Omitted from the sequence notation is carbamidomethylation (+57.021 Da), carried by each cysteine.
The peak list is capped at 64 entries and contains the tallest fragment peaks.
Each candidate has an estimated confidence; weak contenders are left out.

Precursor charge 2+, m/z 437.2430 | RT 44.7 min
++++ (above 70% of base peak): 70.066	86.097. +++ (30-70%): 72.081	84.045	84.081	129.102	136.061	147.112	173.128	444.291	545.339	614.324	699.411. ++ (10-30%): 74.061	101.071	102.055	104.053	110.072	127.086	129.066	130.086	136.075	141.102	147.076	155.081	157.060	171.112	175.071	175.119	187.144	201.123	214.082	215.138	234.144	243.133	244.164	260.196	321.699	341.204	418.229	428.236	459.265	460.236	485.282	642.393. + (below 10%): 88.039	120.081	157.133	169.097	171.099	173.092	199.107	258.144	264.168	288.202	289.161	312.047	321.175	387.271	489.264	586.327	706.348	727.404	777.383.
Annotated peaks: 175.119 -> y1+ +R, 387.271 -> y3+ +LV, 444.291 -> y4+ +G, 545.339 -> y5+ +T, 642.393 -> y6+ +P, 321.699 -> y6++, 699.411 -> y7+ +G, 175.071 -> b2+ +SS, 264.168 -> y5-H2O++, 341.204 -> y7-H2O++, 157.060 -> b2-H2O+, 214.082 -> b3-H2O+, 147.076 -> a2+, 428.236 -> precursor-H2O++, 70.066 -> immonium P, 72.081 -> immonium V, 74.061 -> immonium T, 86.097 -> immonium L/I
Ranking:
* SSGPTGLVR (99%)
Modified residues: none | Monoisotopic mass: 872.4716 Da | Backbone bonds with an ion: 6 of 8 | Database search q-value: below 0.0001 | Source protein: APC membrane recruitment protein 2 (AMER2, F7HQM9) | Protein's organism: Macaca mulatta | Precursor neutral mass: 872.471 Da | Order taken from the database: L7-V8

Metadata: Organisms in this study: Macaca mulatta and Rattus norvegicus. Recorded for this sample: material: dorsolateral prefrontal cortex; time: 7 years of age; age group: young; extract: heat-stable fraction, total lysate (unenriched). Protease for the digest: trypsin. Instrument for these spectra: Q Exactive.